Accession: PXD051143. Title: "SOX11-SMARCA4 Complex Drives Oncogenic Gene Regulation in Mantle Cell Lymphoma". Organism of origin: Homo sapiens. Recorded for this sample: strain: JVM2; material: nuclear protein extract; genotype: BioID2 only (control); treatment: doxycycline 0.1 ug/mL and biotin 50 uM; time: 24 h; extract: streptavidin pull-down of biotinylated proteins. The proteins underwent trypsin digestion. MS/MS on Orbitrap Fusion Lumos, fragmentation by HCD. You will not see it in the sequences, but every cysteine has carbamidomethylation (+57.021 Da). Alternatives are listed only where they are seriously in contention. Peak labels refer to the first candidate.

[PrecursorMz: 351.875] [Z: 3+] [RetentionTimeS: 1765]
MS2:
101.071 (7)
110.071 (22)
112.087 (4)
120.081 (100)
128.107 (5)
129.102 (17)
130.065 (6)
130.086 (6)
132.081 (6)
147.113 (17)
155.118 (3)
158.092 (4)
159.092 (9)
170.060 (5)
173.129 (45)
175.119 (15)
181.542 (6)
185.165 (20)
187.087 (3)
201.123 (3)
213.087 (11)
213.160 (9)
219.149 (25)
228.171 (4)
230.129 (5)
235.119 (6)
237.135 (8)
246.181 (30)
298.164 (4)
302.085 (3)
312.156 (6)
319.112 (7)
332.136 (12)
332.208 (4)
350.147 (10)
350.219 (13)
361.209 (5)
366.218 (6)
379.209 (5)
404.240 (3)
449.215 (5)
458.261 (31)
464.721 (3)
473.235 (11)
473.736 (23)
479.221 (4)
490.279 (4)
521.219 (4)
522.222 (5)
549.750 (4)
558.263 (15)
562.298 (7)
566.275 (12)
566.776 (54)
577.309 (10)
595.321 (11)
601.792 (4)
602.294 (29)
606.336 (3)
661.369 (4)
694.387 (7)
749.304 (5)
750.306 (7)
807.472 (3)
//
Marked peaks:
imm. H 110.071
imm. F 120.081
y1-H2O+ 129.102
y1-NH3+ 130.086
y1+ 147.113
a2+ 219.149
y2-H2O+ 228.171
y2+ 246.181
y5++ 298.164
PDV internal 312.156
HPD internal 350.147
LVH internal 350.219
y3+ 361.209
y7++ 404.240
VHPD internal 449.215
y4+ 458.261
y5-H2O+ 577.309
y5+ 595.321
y6+ 694.387
y7+ 807.472
Best match: FVLVHPDVK
Confidence: very strong, 99%
Molecular formula: C51H80N12O12
Calculated monoisotopic mass: 1052.6019 Da
Explained intensity: 44%
Backbone bonds with an ion: 7 of 8
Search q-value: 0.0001